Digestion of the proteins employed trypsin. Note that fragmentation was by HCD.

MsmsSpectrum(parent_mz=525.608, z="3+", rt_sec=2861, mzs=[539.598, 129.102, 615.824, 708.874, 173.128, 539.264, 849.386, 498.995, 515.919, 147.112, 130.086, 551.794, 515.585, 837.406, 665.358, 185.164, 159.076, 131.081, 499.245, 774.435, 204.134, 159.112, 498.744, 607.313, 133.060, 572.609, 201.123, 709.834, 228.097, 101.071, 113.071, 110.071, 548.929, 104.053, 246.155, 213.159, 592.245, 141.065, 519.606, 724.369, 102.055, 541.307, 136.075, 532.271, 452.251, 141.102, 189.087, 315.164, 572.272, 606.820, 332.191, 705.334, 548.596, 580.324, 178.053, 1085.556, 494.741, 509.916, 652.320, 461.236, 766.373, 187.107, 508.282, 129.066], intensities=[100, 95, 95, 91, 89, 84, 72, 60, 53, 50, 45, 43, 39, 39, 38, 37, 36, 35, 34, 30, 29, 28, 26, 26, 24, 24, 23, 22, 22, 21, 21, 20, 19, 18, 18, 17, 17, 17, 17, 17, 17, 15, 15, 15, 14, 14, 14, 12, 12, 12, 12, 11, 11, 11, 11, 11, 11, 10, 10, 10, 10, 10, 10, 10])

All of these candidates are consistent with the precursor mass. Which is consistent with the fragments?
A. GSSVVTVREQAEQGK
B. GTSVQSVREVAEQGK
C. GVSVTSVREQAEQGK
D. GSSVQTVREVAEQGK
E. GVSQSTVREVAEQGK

Candidate B, GTSVQSVREVAEQGK.

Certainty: 0.99
Annotated peaks:
y1 147.112
y2 204.134
y3 332.191
y4 461.236
y5 532.271
y9^2 508.282
y10^2 551.794
y11^2 615.824
y12^2 665.358
y13^2 708.874
b2 159.076
y1-H2O 129.102
y1-NH3 130.086
y2-NH3 187.107
y3-NH3 315.164
y10-NH3 1085.556
y11-H2O^2 606.820
y11-NH3^2 607.313
b2-H2O 141.065
b3-H2O 228.097
a2 131.081
prec-H2O^3 519.606
immonium Q 101.071
immonium E 102.055